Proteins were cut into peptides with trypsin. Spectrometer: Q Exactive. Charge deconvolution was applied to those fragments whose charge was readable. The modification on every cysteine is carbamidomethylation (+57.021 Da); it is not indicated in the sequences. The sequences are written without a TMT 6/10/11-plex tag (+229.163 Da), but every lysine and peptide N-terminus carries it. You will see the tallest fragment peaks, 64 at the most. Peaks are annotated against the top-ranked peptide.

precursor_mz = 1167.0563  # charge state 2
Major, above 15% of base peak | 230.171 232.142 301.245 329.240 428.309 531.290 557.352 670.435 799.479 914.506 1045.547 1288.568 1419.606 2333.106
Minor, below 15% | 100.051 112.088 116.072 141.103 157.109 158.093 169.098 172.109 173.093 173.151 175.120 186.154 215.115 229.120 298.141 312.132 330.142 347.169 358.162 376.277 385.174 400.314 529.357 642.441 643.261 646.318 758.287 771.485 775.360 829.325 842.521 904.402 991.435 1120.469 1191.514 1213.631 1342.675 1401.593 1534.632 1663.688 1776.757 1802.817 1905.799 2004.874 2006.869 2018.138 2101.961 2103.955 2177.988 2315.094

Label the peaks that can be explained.
y1 +R	175.120
y2 +G	232.142
y3 +D	347.169
y5 +AI	531.290
y6 +D	646.318
y7 +E	775.360
y8 +E	904.402
y9 +S	991.435
y10 +E	1120.469
y11 +A	1191.514
y12 +P	1288.568
y13 +M	1419.606
y14 +D	1534.632
y15 +E	1663.688
y16 +L	1776.757
y17 +E	1905.799
y18 +V	2004.874
b1 +V	329.240
b2 +V	428.309
b3 +E	557.352
b4 +L	670.435
b5 +E	799.479
b6 +D	914.506
b7 +M	1045.547
b9 +PA	1213.631
b10 +E	1342.675
b14	1802.817
b17 +AID	2101.961
y1-H2O	157.109
y1-NH3	158.093
y2-NH3	215.115
y3-NH3	330.142
y13-H2O	1401.593
a1	301.245
a2	400.314
a3	529.357
a4	642.441
a5	771.485
precursor	2333.106
int PA-CO	141.103
int PA	169.098
int VE	229.120
int PAE	298.141
int LED	358.162
int PAES	385.174
int PAESEE	643.261
Imm-R-NH3	112.088
intact tag	230.171

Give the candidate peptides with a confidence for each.
1. VVELEDMPAESEEDAIDGR, probability 99%

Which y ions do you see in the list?
y1, y2, y3, y5, y6, y7, y8, y9, y10, y11, y12, y13, y14, y15, y16, y17 and y18.